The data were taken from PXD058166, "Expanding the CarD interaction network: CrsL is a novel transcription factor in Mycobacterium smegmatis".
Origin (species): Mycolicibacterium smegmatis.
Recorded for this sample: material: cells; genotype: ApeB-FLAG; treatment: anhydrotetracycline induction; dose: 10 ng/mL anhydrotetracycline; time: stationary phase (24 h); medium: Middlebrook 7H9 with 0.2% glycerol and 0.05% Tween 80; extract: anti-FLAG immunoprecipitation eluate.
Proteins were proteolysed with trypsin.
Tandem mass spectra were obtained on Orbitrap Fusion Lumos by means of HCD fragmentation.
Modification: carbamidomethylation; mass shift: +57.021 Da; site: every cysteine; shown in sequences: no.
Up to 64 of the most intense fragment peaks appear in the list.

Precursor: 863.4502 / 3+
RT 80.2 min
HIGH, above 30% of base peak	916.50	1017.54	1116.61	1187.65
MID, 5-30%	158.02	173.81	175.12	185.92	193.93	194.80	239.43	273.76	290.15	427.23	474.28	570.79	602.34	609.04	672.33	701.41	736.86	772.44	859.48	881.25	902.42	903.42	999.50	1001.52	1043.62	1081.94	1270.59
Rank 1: LGDDAPVYALEGSIAVTGSAVQWLR (90%)
Modified residues: none
Molecular formula: C116H182N30O37
Precursor error: +0.2 ppm
Share of listed intensity explained: 64%
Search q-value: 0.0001
Taxon: Mycolicibacterium smegmatis
Order not shown by the fragments: L1-A9, L10-I14, W23-L24
Interpreted peaks: 175.12 y1, 474.28 y3, 602.34 y4, 701.41 y5, 772.44 y6, 859.48 y7, 902.42 b9, 903.42 b9 iso1, 916.50 y8, 1017.54 y9, 1116.61 y10, 1187.65 y11, 1270.59 b13-H2O